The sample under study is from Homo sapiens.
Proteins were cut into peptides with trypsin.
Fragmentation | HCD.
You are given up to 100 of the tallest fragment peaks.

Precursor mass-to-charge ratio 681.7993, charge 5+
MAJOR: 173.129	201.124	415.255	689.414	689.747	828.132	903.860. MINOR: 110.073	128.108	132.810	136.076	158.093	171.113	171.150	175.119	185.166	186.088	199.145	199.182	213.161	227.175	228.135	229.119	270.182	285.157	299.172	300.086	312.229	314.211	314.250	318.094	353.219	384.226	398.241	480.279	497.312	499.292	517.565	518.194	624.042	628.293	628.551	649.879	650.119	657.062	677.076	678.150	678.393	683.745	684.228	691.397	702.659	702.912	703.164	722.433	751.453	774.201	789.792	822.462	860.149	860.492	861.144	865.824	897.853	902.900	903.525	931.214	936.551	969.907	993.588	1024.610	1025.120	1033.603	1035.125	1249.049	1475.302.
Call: SILNAVVLIDDSVPTTKIQIRLADGSRLIQR
How sure: probable, 90%
Modifications: none
Elemental formula: C149H262N44O46
Monoisotopic mass: 3403.9515 Da
Precursor error: +2.5 ppm
Share of listed intensity explained: 77%
Backbone bonds with an ion: 14 of 30
Source protein: UBX domain-containing protein 2B (UBXN2B, Q14CS0)
Species: Homo sapiens
Residues whose order the peaks leave open: S1-I2, N4-A5, T15-D24, G25-Q30
Assigned peaks:
y18+++ isotope 689.747
y18+++ 689.414
a2 173.129
y22+++ 828.132
y24+++ isotope 903.860
y7++ 415.255
b2 201.124
y23+++ 865.824
y25+++ 936.551
y20+++ 751.453
y21+++ 789.792
y18-NH3++ 1025.120
y24+++ 903.525
internal-NAV 285.157
internal-LNA 299.172
internal-LN 228.135
p-NH3^5 678.393
y18-H2O++ 1024.610
internal-VL 213.161
y18++ 1033.603
internal-NAVV 384.226
y17+++ 657.062
internal-LNAV 398.241
internal-NA 186.088
y19+++ 722.433
internal-VL-CO 185.166
internal-DDS-H2O 300.086
internal-AVV 270.182
internal-VV 199.145
internal-VV-CO 171.150
internal-AV 171.113
b5 499.292
internal-DDS 318.094
internal-VVL 312.229
b3 314.211
y1-NH3 158.093
internal-ID 229.119
internal-IL 227.175
internal-IL-CO 199.182
y1 175.119